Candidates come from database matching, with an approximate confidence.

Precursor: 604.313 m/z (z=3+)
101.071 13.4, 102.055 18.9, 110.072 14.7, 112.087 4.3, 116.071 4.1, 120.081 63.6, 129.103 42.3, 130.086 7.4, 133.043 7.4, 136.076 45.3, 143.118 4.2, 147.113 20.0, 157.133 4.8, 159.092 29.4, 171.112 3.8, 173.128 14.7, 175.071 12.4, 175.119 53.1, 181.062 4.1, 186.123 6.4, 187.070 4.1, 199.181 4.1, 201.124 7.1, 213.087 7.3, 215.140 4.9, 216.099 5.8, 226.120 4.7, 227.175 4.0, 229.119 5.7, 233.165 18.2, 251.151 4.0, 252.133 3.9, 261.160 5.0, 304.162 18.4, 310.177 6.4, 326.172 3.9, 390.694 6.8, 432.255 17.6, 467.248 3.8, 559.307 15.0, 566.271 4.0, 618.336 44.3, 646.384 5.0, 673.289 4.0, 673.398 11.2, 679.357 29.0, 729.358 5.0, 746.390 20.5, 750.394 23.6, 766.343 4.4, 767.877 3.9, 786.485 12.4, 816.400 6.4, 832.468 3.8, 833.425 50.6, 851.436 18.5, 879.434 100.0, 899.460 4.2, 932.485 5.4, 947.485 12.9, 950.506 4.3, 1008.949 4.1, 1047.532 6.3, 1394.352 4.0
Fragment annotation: {"175.119": "y1 +R", "304.162": "y2 +E", "432.255": "y3 +K", "618.336": "y4 +W", "746.390": "y5 +Q", "833.425": "y6 +S", "932.485": "y7 +V", "261.160": "b2 +LF", "679.357": "b5 +RFD", "750.394": "b6 +A", "879.434": "b7 +E", "729.358": "y5-NH3", "816.400": "y6-NH3", "1047.532": "b9-H2O", "233.165": "a2", "851.436": "a7", "187.070": "int(DA)", "201.124": "int(EV-CO)", "216.099": "int(SQ)", "229.119": "int(EV)", "566.271": "int(FRFD)", "101.071": "Imm-Q", "102.055": "Imm-E", "112.087": "Imm-R-NH3", "120.081": "Imm-F", "159.092": "Imm-W"}
Interpretation: LFRFDAEVSQWKER
Confidence in the match: confident
Not ruled out: nothing close
PTMs: none; Matched intensity: 63%; Backbone bonds with an ion: 10 of 13; Order taken from the database: L1-F2, R3-D5

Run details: The sample comes from Homo sapiens. Conditions of this sample: material: peripheral blood mononuclear cells; treatment: untreated control; extract: nuclear proteins; method: Q Exactive LC-MS/MS. Proteins were subjected to digestion with trypsin. Frag. method: HCD.